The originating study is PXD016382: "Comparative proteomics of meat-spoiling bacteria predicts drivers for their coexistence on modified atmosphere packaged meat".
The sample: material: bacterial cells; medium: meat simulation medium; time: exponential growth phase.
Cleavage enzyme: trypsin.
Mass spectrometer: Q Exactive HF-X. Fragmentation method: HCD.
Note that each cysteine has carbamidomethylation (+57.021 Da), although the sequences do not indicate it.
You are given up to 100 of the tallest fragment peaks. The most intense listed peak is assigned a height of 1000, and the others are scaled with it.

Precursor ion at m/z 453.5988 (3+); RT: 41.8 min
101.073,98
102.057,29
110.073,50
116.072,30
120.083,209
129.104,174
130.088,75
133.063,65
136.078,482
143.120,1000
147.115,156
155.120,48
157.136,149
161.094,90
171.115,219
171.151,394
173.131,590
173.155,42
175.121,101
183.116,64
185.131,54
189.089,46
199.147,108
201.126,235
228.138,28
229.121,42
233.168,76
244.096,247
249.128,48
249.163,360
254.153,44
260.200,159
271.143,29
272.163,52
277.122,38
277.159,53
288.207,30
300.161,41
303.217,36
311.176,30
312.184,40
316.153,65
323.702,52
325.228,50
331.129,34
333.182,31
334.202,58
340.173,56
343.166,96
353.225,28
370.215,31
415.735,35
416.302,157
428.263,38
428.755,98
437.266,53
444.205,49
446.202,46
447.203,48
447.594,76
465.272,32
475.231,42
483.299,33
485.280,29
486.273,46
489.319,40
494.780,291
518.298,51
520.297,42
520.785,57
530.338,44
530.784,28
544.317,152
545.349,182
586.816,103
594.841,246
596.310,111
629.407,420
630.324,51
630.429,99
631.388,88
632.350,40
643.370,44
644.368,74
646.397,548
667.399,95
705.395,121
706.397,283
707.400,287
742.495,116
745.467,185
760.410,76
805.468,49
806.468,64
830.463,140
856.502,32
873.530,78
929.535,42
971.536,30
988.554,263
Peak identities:
ion	m/z
y1	147.115
y2	303.217
y3	416.302
y4	545.349
y5	646.397
y5(2+)	323.702
y6	745.467
y7	873.530
y7(2+)	437.266
y8	988.554
y8(2+)	494.780
y9(2+)	544.317
y10(2+)	594.841
b2	171.115
b3	272.163
y1-18	129.104
y1-17	130.088
y7-17	856.502
y7-18(2+)	428.263
y7-17(2+)	428.755
y8-17	971.536
y8-17(2+)	486.273
b3-18	254.153
b4-18	353.225
b6-18	596.310
a2	143.120
precursor-18(3+)	447.594
int. TVD	316.153
int. VDQ	343.166
immonium Q	101.073
immonium E	102.057
Proposed peptide: GLTVDQVTELRK
Confidence: 0.99
Could also be: n/a
Mods: none; Monoisotopic mass: 1357.7565 Da; Precursor error: +13.3 ppm; Bonds covered: 10 of 11; Protein: Large ribosomal subunit protein uL10 (rplJ, A0AAW9JVB0); Neutral mass: 1357.775 Da
Likely also present: TSDQVYHELLR [z=3] - y1 175.121, b2 189.089, y2 288.207, y4 530.338, y5 667.399, y6 830.463, y7 929.535